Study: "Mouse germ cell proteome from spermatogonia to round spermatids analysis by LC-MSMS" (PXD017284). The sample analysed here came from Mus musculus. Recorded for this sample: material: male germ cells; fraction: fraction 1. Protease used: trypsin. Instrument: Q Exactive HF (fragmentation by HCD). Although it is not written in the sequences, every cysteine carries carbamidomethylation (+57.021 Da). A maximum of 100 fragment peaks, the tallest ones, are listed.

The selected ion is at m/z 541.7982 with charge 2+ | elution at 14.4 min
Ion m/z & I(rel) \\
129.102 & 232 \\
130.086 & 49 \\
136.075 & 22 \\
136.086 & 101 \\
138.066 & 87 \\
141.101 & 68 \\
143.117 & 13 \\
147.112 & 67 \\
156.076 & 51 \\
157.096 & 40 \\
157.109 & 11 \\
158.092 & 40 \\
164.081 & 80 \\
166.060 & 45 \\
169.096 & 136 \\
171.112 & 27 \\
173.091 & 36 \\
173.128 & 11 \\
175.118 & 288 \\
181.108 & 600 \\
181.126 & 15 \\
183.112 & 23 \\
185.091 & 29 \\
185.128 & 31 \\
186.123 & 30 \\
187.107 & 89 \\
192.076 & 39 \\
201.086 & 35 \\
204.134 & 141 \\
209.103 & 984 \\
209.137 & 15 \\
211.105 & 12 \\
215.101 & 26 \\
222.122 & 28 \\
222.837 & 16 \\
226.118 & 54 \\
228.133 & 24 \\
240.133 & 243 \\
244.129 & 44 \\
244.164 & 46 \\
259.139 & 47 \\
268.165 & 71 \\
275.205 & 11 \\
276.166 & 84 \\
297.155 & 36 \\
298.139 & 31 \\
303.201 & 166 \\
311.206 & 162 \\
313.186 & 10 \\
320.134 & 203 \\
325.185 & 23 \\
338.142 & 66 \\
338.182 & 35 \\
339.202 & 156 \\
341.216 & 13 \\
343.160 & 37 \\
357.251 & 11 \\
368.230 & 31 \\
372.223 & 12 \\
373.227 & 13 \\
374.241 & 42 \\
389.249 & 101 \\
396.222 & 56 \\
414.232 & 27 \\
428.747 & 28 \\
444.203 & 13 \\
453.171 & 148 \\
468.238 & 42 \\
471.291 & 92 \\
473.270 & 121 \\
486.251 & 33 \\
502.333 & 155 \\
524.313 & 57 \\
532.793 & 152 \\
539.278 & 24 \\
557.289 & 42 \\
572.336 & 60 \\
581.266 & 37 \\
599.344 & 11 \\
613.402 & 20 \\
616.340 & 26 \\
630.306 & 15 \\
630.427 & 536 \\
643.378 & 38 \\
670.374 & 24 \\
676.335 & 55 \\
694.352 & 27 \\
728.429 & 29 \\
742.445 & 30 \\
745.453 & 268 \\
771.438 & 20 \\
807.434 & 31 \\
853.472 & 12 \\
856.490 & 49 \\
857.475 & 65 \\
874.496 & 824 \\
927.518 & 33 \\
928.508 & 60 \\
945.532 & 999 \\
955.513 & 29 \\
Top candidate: HAEKLDNKK
Confidence: about even
Alternatives: AHEKLDNKK (less likely)
These differ by one swap of neighbours.
Observed mass: 1081.582 Da
Matched peaks for the first candidate:
129.102	y1-H2O
130.086	y1-NH3
147.112	y1
173.091	AE-CO internal
181.108	a2
201.086	AE internal
209.103	b2
244.129	y4-NH3++
275.205	y2
320.134	b3-H2O
338.142	b3
343.160	LDN internal
372.223	y3-NH3
373.227	y6++
389.249	y3
428.747	y7-H2O++
473.270	y8++
486.251	EKLD internal
532.793	p-H2O++
599.344	y5-H2O
676.335	b6-H2O
694.352	b6
728.429	y6-NH3
745.453	y6
856.490	y7-H2O
857.475	y7-NH3
874.496	y7
927.518	y8-H2O
928.508	y8-NH3
945.532	y8